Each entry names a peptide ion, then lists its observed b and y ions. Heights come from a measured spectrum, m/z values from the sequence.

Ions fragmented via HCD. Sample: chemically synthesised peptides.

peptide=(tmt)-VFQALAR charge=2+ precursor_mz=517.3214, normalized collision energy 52
175.119 999 y1
246.156 150 y2
329.239 709 b1
359.240 70 y3
430.277 90 y4
476.307 559 b2
558.336 40 y5
604.366 599 b3
675.403 150 b4
705.404 50 y6

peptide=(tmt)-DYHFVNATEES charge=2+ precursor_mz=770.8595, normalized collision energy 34
106.050 79 y1
235.092 45 y2
345.197 292 b1
364.135 11 y3
446.232 393 b5++
503.253 887 b6++
508.260 370 b2
538.772 393 b7++
589.296 34 b8++
645.319 999 b3
653.817 45 b9++
718.338 22 b10++
792.388 337 b4
891.456 135 b5
1005.499 101 b6
1076.536 22 b7

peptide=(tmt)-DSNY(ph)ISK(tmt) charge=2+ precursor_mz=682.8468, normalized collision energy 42
345.197 999 b1
376.276 619 y1
432.229 280 b2
463.308 749 y2
546.272 490 b3
576.392 290 y3
789.302 380 b4
819.422 70 y4
902.386 70 b5
1020.496 110 y6

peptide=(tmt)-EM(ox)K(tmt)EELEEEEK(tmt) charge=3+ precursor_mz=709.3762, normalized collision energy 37
359.213 657 b1
376.276 999 y1
432.257 57 b3++
496.778 157 b4++
505.318 814 y2
506.248 43 b2
561.299 542 b5++
617.841 171 b6++
634.361 799 y3
682.363 885 b7++
746.884 171 b8++
763.404 828 y4
810.940 442 y9++
875.927 171 b10++
884.458 86 y10++
892.446 628 y5
1005.530 485 y6
1121.591 14 b5
1134.573 243 y7
1263.615 171 y8
1750.846 157 b10

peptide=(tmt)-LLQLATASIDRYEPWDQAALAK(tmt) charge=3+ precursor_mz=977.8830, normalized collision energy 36
343.254 729 b1
376.276 999 y1
447.313 440 y2
456.338 410 b2
560.397 300 y3
584.397 430 b3
631.434 180 y4
697.481 340 b4
702.471 230 y5
706.427 100 b11++
768.518 240 b5
830.530 649 y6
838.952 440 y12++
852.480 420 b13++
869.566 140 b6
940.603 110 b7
1051.560 639 b16++
1082.565 160 y17++
1115.589 140 b17++
1118.084 280 y18++
1174.626 200 y19++
1186.626 120 b19++
1228.689 370 y9
1238.655 160 y20++
1295.197 260 y21++
1357.731 140 y10

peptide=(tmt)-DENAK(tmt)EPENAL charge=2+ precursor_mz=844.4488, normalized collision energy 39
132.102 40 y1
203.139 60 y2
317.182 30 y3
345.197 999 b1
474.240 509 b2
508.792 529 b5++
543.277 160 y5
550.811 30 y8++
573.314 969 b6++
588.283 619 b3
621.840 180 b7++
659.320 440 b4
686.361 460 b8++
743.383 519 b9++
778.901 100 b10++
1016.578 110 b5
1029.578 70 y7
1100.615 20 y8
1145.620 90 b6
1343.700 40 y10

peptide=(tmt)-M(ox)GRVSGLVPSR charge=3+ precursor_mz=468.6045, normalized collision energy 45
175.119 999 y1
180.106 60 y3++
262.151 110 y2
295.668 10 b3++
359.204 859 y3
377.206 30 b1
417.229 30 b6++
458.272 300 y4
473.771 30 b7++
485.793 50 y9++
514.304 470 y10++
571.356 130 y5
628.378 370 y6
715.410 599 y7
814.478 280 y8
946.534 10 b7

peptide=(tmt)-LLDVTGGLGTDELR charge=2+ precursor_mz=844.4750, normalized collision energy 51
175.119 919 y1
288.203 300 y2
343.254 679 b1
417.246 310 y3
456.338 210 b2
532.273 30 y4
571.365 999 b3
633.320 10 y5
670.434 120 b4
690.342 20 y6
771.481 50 b5
828.503 70 b6
860.447 10 y8
885.524 100 b7
917.469 20 y9
1117.585 20 y11

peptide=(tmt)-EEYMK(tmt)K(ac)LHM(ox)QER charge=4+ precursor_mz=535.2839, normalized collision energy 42
175.119 490 y1
304.162 90 y2
358.661 30 y5++
359.213 150 b1
432.220 300 y3
437.246 10 b6+++
488.255 400 b2
520.627 90 b8+++
570.312 999 b5++
651.319 350 b3
655.365 949 b6++
711.907 380 b7++
716.314 60 y5
780.436 30 b8++
782.359 100 b4
982.505 30 b11++
999.504 40 y7

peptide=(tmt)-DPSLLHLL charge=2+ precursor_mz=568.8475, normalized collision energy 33
245.186 50 y2
345.197 140 b1
382.245 130 y3
446.758 909 b6++
503.300 240 b7++
529.282 40 b3
642.366 300 b4
755.450 999 b5
792.498 20 y7
892.509 50 b6

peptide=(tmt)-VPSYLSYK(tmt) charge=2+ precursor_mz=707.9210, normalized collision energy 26
329.239 829 b1
376.276 60 y1
426.291 10 b2
513.323 20 b3
539.339 50 y2
543.805 90 y7++
626.371 120 y3
676.387 40 b4
739.455 60 y4
789.471 30 b5
876.503 20 b6
902.518 30 y5
989.551 40 y6
1039.566 20 b7
1086.603 999 y7

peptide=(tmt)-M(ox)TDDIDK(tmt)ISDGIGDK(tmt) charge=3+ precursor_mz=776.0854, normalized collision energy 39
376.276 999 y1
377.206 50 b1
491.303 90 y2
548.324 310 y3
593.280 20 b3
647.342 40 b7++
661.408 50 y4
695.919 430 y9++
703.884 20 b8++
708.307 30 b4
718.430 669 y5
747.400 10 b9++
753.432 50 y10++
804.913 50 b10++
809.974 140 y11++
833.457 70 y6
867.488 90 y12++
920.489 180 y7
925.001 150 y13++
936.418 30 b6
975.525 50 y14++
1033.573 60 y8

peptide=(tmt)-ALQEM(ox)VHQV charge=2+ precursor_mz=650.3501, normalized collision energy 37
118.086 23 y1
246.145 238 y2
301.207 250 b1
383.204 636 y3
414.291 340 b2
527.781 511 b7++
542.350 454 b3
591.811 250 b8++
629.308 23 y5
671.393 999 b4
818.428 874 b5
917.496 749 b6
1054.555 79 b7